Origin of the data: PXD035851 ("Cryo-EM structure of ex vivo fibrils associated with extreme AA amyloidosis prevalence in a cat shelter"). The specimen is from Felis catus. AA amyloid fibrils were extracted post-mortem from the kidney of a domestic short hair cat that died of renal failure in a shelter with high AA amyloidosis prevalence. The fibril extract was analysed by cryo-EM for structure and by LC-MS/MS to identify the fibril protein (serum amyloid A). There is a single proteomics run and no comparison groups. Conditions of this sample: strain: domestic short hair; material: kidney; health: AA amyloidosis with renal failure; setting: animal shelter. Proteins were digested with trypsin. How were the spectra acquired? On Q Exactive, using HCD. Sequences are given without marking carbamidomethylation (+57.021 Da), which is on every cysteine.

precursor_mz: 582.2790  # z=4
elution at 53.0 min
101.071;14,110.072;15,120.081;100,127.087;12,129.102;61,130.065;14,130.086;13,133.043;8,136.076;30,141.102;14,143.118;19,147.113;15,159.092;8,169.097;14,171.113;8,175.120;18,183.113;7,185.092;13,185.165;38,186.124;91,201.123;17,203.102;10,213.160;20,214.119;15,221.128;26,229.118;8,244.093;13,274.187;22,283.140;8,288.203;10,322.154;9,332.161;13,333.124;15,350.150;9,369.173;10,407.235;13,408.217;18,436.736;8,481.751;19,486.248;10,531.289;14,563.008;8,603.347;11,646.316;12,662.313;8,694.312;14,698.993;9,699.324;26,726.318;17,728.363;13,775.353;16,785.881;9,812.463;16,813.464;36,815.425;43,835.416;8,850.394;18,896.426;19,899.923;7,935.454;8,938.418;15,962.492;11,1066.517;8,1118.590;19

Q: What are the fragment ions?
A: 175.120 -> y1, 531.289 -> y4, 646.316 -> y5, 775.353 -> y6, 938.418 -> y7, 1066.517 -> y8, 728.363 -> y11^2, 785.881 -> y12^2, 850.394 -> y13^2, 899.923 -> y14^2, 935.454 -> y15^2, 662.313 -> y16^3, 214.119 -> b2, 186.124 -> a2, 101.071 -> Q immonium, 120.081 -> F immonium, 136.076 -> Y immonium

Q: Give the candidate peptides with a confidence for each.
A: NVQDAVEDFKNKYEDEINR, near certain

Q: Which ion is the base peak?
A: Identity of m/z 120.081: F immonium - the immonium ion of phenylalanine.

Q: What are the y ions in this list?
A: y1, y4, y5, y6, y7, y8, y11, y12, y13, y14, y15 and y16.